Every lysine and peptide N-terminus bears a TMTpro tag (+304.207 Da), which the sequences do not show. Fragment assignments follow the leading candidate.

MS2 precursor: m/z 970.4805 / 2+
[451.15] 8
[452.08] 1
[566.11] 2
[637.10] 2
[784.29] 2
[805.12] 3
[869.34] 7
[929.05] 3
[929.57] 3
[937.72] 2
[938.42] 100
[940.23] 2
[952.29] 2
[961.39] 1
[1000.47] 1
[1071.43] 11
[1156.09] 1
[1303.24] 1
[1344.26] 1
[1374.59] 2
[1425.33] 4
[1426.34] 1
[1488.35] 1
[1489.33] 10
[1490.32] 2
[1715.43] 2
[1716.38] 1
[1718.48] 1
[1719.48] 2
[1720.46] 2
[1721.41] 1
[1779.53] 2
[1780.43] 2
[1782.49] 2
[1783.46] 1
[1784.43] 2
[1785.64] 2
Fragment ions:
y1: 451.15
y3: 637.10
y4: 784.29
b6: 869.34
b7: 940.23
y7: 1071.43
b12: 1489.33
b12 iso1: 1490.32
Peptide: M(+15.99)GSGTDASEFADK
Conf.: 99%
Molecular formula: C69[13C]14H132N16[15N]4O30S
Cleavages seen: 5 of 12
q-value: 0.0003
Residues the ladder does not order: M1-D6, S8-E9, A11-D12

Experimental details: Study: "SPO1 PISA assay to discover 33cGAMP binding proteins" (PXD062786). The sample derives from Bacillus phage SPO1. Recorded for this sample: material: phage-infected cell lysate; extract: soluble protein after heat treatment (PISA); multiplexed conditions: buffer control, 3′3′-cGAMP 200 µM, 3′3′-cGG 200 µM; heat gradient 48–58 °C. Proteins were cut into peptides with trypsin. Which instrument and fragmentation? Orbitrap Eclipse and CID. MS2 resolution: low (0.5 m/z tolerance).